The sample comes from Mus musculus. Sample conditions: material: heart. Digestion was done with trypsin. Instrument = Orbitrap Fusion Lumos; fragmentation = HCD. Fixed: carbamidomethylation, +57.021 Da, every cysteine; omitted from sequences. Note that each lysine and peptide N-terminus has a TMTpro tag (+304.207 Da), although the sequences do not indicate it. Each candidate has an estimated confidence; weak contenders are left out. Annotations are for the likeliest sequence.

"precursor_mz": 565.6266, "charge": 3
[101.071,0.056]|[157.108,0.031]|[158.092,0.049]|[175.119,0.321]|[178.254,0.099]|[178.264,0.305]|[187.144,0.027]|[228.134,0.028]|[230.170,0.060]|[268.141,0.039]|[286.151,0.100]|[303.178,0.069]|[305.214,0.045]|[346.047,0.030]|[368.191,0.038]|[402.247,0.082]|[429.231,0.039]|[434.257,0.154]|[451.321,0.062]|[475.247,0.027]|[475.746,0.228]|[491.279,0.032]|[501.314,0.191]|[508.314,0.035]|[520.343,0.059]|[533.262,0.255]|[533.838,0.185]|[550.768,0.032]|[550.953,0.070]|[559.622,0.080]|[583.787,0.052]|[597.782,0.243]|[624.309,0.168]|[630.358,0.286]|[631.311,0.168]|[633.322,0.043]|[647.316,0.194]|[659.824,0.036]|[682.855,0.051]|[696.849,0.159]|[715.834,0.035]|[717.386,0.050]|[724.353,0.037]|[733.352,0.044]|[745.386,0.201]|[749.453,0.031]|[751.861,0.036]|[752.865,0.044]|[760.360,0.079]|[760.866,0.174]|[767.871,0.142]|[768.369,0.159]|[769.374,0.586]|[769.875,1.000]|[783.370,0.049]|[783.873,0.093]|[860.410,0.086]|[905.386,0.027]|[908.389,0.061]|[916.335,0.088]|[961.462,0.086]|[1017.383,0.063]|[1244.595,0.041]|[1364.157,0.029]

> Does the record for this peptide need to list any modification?
Nope.

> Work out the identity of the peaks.
m/z 175.119: y1
m/z 303.178: y2
m/z 402.247: y3
m/z 501.314: y4
m/z 630.358: y5
m/z 745.386: y6
m/z 860.410: y7
m/z 961.462: y8
m/z 631.311: y11++
m/z 434.257: b1
m/z 491.279: b2
m/z 475.746: b6++
m/z 533.262: b7++
m/z 597.782: b8++
m/z 647.316: b9++
m/z 696.849: b10++
m/z 157.108: y1-H2O
m/z 158.092: y1-NH3
m/z 286.151: y2-NH3
m/z 550.768: y9-NH3++
m/z 1244.595: y11-NH3
m/z 717.386: b4-NH3
m/z 559.622: p-H2O+++
m/z 228.134: internal VQ
m/z 101.071: imm. Q
m/z 305.214: cleaved tag

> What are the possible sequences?
EGSRTDDEVVQR
Confidence: high, 99%

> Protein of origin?
Endoplasmin (Hsp90b1, P08113), residues 40 to 51.

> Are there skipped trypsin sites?
Missed after R4; count 1.

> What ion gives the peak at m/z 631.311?
What appears at m/z 631.311 is y11++, namely the last 11 residues (GSRTDDEVVQR), charge 2+.